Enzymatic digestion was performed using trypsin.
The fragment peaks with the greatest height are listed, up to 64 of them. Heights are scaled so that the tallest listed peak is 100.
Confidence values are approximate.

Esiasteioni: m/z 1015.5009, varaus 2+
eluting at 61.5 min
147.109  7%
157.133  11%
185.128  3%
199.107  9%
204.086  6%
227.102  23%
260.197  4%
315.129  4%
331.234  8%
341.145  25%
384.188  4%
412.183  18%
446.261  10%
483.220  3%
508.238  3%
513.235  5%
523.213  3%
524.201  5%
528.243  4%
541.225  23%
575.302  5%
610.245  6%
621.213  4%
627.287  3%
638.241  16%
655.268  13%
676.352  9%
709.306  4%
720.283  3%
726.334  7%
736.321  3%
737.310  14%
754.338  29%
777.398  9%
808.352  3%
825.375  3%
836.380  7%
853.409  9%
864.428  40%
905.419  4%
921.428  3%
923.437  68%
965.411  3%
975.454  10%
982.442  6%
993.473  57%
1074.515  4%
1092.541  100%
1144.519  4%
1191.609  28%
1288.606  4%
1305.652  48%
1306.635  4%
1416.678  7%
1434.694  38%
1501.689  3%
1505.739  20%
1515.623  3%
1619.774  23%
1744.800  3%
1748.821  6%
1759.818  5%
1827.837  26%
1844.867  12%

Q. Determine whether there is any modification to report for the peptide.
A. No, none to report.

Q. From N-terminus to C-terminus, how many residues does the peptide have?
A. Peptide length = 19 residues.

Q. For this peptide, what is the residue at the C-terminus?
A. K, that is, lysine.

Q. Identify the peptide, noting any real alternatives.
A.
* AIPENAENVVESTTEDALK (0.99)

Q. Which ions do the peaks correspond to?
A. {"157.13": "a2", "185.13": "b2", "199.11": "int(PE-CO)", "227.10": "int(PE)", "260.20": "y2", "315.13": "int(ENA)", "331.23": "y3", "341.15": "int(PEN)", "412.18": "int(PENA)", "446.26": "y4", "508.24": "b5-NH3", "541.23": "int(PENAE)", "575.30": "y5", "655.27": "int(PENAEN)", "676.35": "y6", "777.40": "y7", "864.43": "y8", "921.43": "b9-NH3", "923.44": "y17(2+)", "975.45": "y9-H2O", "993.47": "y9", "1092.54": "y10", "1191.61": "y11", "1305.65": "y12", "1416.68": "y13-H2O", "1434.69": "y13", "1505.74": "y14", "1619.77": "y15", "1748.82": "y16"}

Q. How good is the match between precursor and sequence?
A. A theoretical m/z of 1015.4998 puts the error at +1.0 ppm.